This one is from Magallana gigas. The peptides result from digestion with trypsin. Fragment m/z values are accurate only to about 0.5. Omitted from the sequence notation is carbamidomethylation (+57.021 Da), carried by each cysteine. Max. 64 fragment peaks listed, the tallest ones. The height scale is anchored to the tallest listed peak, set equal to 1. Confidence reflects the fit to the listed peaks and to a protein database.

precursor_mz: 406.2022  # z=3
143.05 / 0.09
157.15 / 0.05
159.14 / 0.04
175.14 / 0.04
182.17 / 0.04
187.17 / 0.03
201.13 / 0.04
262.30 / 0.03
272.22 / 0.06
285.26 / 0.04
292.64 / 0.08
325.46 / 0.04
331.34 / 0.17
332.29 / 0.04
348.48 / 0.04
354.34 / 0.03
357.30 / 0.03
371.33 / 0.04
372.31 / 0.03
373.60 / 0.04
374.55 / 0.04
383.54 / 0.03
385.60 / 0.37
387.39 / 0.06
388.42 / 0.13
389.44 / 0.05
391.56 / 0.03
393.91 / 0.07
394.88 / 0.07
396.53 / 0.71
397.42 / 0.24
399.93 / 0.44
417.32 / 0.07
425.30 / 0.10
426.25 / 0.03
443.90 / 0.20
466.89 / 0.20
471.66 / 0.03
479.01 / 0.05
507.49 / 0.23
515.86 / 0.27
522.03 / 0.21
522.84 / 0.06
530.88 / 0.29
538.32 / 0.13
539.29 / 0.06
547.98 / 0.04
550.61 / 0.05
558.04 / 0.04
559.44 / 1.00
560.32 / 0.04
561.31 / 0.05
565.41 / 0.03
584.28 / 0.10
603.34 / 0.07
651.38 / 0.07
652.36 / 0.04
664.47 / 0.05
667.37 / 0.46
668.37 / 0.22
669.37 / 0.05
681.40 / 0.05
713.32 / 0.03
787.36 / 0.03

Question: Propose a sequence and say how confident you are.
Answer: VGQVSYHDPSK - confident

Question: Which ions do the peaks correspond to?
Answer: 143.05 = b3++ | 157.15 = b2 | 285.26 = b3 | 292.64 = y5++ | 331.34 = y3 | 417.32 = y7++ | 443.90 = b8++ | 466.89 = y8++ | 522.03 = y9-H2O++ | 530.88 = y9++ | 559.44 = y10++

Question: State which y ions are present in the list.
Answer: y3, y5, y7, y8, y9 and y10.

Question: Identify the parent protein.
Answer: AFG3-like protein 2 (CGI_10019392, K1PNC7), residues 685 to 695 (other genes whose proteins hold it: 3).

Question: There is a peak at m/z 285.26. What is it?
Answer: The signal at m/z 285.26 is annotated b3: the first 3 residues (VGQ), charge 1+.

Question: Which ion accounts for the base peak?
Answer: For m/z 559.44, the assignment is y10++: the last 10 residues (GQVSYHDPSK), charge 2+.